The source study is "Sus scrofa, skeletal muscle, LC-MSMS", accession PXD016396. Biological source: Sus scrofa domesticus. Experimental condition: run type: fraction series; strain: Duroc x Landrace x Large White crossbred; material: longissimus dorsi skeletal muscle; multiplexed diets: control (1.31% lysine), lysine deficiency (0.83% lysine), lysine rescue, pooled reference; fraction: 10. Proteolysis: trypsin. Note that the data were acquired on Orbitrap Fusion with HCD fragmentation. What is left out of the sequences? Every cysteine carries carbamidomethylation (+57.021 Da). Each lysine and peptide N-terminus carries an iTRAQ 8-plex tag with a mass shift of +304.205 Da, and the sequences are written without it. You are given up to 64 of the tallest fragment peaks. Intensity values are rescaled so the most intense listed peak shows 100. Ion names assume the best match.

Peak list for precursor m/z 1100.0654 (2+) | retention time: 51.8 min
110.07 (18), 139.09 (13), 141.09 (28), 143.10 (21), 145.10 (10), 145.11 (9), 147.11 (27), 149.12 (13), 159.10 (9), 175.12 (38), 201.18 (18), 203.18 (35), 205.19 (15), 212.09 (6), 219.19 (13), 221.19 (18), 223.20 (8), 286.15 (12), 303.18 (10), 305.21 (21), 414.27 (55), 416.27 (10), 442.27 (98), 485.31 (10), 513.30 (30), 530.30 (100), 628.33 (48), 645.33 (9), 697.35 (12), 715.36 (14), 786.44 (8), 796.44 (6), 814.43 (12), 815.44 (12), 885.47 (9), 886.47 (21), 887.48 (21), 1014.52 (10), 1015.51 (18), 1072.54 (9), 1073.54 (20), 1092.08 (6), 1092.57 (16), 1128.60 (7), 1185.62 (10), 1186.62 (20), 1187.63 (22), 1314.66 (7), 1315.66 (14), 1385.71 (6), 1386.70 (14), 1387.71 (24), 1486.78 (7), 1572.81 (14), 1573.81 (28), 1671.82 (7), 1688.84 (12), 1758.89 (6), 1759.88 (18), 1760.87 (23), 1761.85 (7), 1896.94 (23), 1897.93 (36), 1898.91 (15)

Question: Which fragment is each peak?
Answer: {"y4": 530.30, "b1": 442.27, "a1": 414.27, "b3": 628.33, "y1": 175.12, "b2": 513.30, "b15": 1896.94, "y7 M+1": 887.48, "y7": 886.47, "imm. H": 110.07, "y8": 1015.51, "b4": 715.36, "b4-H2O": 697.35, "b5 M+1": 815.44, "y2-NH3": 286.15, "b5": 814.43, "b7": 1014.52, "y2": 303.18, "y10": 1185.62, "a2": 485.31, "b6": 885.47, "y9": 1072.54, "y5": 645.33, "a5": 786.44, "y11": 1314.66, "y12": 1385.71}

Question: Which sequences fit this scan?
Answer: HADSVAELGEQIDNLQR, firm

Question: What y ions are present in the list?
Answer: y1, y2, y4, y5, y7, y8, y9, y10, y11 and y12.

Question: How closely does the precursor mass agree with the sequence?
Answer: The m/z should be 1100.0690 in theory, so the error is -3.3 ppm.

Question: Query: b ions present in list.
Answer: b1, b2, b3, b4, b5, b6, b7 and b15.

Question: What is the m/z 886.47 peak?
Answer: The ion y7 accounts for m/z 886.47: the last 7 residues (QIDNLQR), charge 1+.